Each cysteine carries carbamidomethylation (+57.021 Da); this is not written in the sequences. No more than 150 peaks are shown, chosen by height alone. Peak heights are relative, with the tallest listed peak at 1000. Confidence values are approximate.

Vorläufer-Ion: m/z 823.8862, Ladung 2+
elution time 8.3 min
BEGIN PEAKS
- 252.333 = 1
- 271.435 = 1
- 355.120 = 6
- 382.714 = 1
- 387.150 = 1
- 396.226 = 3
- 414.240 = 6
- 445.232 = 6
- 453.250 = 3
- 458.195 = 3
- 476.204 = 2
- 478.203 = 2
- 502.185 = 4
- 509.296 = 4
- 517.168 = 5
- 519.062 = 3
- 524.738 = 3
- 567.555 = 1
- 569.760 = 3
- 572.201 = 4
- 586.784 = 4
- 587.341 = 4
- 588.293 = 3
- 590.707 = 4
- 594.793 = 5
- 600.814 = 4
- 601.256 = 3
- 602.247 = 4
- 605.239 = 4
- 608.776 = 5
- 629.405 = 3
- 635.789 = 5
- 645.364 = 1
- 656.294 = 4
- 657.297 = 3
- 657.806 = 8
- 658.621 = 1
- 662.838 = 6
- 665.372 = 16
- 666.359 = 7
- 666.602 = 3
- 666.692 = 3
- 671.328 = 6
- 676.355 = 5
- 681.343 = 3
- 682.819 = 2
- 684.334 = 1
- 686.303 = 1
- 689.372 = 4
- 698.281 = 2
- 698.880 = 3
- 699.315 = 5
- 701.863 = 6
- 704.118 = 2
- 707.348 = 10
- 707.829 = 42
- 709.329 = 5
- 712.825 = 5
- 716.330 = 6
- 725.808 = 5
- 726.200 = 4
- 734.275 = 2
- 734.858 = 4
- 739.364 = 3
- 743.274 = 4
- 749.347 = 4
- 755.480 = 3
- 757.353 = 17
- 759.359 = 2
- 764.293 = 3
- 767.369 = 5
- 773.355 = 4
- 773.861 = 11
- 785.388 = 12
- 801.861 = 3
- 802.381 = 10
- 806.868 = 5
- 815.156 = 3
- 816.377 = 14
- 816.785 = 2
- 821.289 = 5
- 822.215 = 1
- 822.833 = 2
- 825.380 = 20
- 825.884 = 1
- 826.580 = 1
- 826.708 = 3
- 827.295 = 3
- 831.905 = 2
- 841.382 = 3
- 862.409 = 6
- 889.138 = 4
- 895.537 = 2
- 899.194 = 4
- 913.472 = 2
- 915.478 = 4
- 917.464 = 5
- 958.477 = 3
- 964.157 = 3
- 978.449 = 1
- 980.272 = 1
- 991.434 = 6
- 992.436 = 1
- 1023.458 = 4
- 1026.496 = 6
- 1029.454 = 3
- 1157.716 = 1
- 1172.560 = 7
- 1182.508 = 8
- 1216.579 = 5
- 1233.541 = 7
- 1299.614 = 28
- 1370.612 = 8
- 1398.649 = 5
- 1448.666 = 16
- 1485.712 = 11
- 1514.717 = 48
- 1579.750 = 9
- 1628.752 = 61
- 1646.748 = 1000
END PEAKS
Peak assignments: 396.23 -> b4-18, 414.24 -> b4, 458.20 -> y4-18, 476.20 -> y4, 605.24 -> y5, 699.32 -> b12-17^2, 707.83 -> b12^2, 716.33 -> y12-17^2, 734.28 -> y6, 757.35 -> b13^2, 767.37 -> b7-18, 773.36 -> y13^2, 785.39 -> b7, 913.47 -> b8, 991.43 -> y8, 992.44 -> y8 M+1, 1233.54 -> y10, 1299.61 -> b11, 1448.67 -> y12, 1646.75 -> p
Assignment: TPSKNQEKEEQDVD
Estimated confidence: 0.90
Elemental formula: C66H107N19O30 | Error: +8.9 ppm | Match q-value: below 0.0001 | From protein: Uncharacterized protein (SAMN05444388_105253, A0A1M5P6T6) | Protein positions: 40-53 | Protein's organism: Flavobacterium johnsoniae | Observed mass: 1645.758 Da | Residues whose order the peaks leave open: S3-K4, N5-Q6

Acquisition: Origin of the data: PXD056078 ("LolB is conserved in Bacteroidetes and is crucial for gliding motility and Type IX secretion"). Origin (species): Flavobacterium johnsoniae. Outer membrane fractions of Flavobacterium johnsoniae wild type and lolA1 or lolB1 deletion strains grown in rich CYE medium were compared by label-free proteomics. The aim was to see which outer membrane proteins and lipoproteins, especially gliding and Type IX secretion components, depend on LolA1 and LolB1. Protein cleavage by trypsin. Run on timsTOF Pro.